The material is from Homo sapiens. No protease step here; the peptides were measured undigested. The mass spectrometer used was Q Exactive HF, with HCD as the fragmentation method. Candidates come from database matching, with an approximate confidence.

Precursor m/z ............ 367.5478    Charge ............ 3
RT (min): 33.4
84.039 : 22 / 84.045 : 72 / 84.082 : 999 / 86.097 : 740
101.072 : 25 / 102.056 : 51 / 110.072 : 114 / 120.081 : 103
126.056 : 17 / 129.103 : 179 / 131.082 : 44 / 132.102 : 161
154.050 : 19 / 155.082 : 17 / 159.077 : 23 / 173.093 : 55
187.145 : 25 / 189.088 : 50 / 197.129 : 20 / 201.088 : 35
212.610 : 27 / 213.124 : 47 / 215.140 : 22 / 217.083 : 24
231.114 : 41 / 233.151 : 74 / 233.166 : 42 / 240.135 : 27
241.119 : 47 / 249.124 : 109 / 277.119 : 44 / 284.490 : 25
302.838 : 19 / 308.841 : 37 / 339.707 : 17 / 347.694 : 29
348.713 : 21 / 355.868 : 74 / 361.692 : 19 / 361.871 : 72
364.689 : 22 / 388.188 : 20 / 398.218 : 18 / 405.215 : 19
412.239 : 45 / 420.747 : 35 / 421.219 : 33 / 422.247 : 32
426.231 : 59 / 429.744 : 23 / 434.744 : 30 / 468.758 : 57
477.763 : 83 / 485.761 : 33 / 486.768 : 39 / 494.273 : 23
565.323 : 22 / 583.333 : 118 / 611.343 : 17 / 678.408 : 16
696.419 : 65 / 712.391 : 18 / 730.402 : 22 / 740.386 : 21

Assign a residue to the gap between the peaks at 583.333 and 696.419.
The observed gap, 113.086, agrees with the residue mass of leucine or isoleucine (L/I), 113.084.

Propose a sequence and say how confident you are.
KEFIGRHTL - firm

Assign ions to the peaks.
132.102 y1 | 233.151 y2 | 583.333 y5 | 696.419 y6 | 348.713 y6++ | 422.247 y7++ | 486.768 y8++ | 405.215 b3 | 434.744 b7++ | 215.140 y2-H2O | 565.323 y5-H2O | 678.408 y6-H2O | 339.707 y6-H2O++ | 477.763 y8-H2O++ | 240.135 b2-H2O | 241.119 b2-NH3 | 388.188 b3-NH3 | 426.231 b7-NH3++ | 361.871 precursor-NH3+++ | 249.124 int(EF-CO) | 277.119 int(EF) | 84.045 imm. E-H2O | 84.082 imm. K-NH3 | 86.097 imm. L/I | 102.056 imm. E | 110.072 imm. H | 120.081 imm. F

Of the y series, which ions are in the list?
y1, y2, y5, y6, y7 and y8.

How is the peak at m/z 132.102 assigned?
You are looking at y1 at m/z 132.102, which corresponds to the last residue (L), charge 1+.

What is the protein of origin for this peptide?
Zinc finger protein 445 (ZNF445, P59923), residues 903 to 911.

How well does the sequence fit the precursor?
A theoretical m/z of 367.5452 puts the error at +7.0 ppm.